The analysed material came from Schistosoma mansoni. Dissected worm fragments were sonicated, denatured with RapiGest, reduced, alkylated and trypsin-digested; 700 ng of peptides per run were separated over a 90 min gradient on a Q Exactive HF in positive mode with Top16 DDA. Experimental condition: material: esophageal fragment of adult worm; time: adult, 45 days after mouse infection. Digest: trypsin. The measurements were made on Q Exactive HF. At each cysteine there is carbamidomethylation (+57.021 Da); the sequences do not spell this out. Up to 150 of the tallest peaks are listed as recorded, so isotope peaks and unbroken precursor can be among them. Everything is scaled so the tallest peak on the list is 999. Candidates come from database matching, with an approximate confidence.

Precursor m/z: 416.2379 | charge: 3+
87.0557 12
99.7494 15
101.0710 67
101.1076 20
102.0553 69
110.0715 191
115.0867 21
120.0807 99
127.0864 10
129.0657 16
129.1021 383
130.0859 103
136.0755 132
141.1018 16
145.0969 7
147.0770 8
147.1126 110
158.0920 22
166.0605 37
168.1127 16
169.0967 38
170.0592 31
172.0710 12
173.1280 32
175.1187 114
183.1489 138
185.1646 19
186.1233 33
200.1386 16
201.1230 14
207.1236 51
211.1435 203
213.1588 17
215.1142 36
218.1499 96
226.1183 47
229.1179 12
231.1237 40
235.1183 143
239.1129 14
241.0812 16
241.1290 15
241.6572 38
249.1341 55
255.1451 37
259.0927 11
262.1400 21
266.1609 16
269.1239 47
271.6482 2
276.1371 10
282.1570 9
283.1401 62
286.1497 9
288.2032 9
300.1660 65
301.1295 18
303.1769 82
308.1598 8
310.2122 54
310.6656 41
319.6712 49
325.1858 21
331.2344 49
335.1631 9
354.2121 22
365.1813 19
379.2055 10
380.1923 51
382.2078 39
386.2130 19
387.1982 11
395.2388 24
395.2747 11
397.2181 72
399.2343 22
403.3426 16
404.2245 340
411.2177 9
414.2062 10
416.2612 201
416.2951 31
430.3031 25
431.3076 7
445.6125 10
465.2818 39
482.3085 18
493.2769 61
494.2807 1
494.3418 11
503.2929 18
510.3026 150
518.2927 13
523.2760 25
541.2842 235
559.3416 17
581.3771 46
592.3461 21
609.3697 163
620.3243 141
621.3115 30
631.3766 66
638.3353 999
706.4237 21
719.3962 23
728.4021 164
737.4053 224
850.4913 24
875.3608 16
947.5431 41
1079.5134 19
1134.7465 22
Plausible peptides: {"KGNPIVPHTAGR": "99%"}
PTMs: none
Formula: C54H91N19O15
Share of listed intensity explained: 65%
Backbone bonds with an ion: 9 of 11
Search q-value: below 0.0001
Source protein: Putative 40s ribosomal protein S5 (G4V605)
Residues: 34-45
Species: Schistosoma mansoni
Observed mass: 1245.692 Da
Residues the ladder does not order: K1-G2, A10-G11
Interpreted peaks: 87.0557 [imm N]; 101.0710 [AG-CO internal]; 101.1076 [a1]; 110.0715 [imm H]; 129.0657 [AG internal]; 158.0920 [y1-NH3]; 168.1127 [b2-H2O]; 169.0967 [b2-NH3]; 172.0710 [GN internal]; 175.1187 [y1]; 183.1489 [PI-CO internal]; 185.1646 [IV-CO internal]; 186.1233 [b2]; 207.1236 [PH-CO internal]; 211.1435 [PI internal]; 213.1588 [IV internal]; 215.1142 [y2-NH3]; 235.1183 [PH internal]; 239.1129 [HT internal]; 262.1400 [y5-H2O(2+)]; 269.1239 [GNP internal]; 282.1570 [b3-H2O]; 283.1401 [b3-NH3]; 286.1497 [y3-NH3]; 300.1660 [b3]; 303.1769 [y3]; 310.2122 [PIV internal]; 310.6656 [y6-H2O(2+)]; 319.6712 [y6(2+)]; 325.1858 [NPI internal]; 379.2055 [b4-H2O]; 380.1923 [b4-NH3]; 382.2078 [GNPI internal]; 386.2130 [y4-H2O]; 387.1982 [y4-NH3]; 397.2181 [b4]; 404.2245 [y4]; 482.3085 [a5]; 493.2769 [b5-NH3]; 494.2807 [b5-NH3 isotope]; 510.3026 [b5]; 523.2760 [y5-H2O]; 541.2842 [y5]; 581.3771 [a6]; 592.3461 [b6-NH3]; 609.3697 [b6]; 620.3243 [y6-H2O]; 621.3115 [y6-NH3]; 638.3353 [y6]; 706.4237 [b7]; 719.3962 [y7-H2O]; 737.4053 [y7]; 850.4913 [y8]; 947.5431 [y9]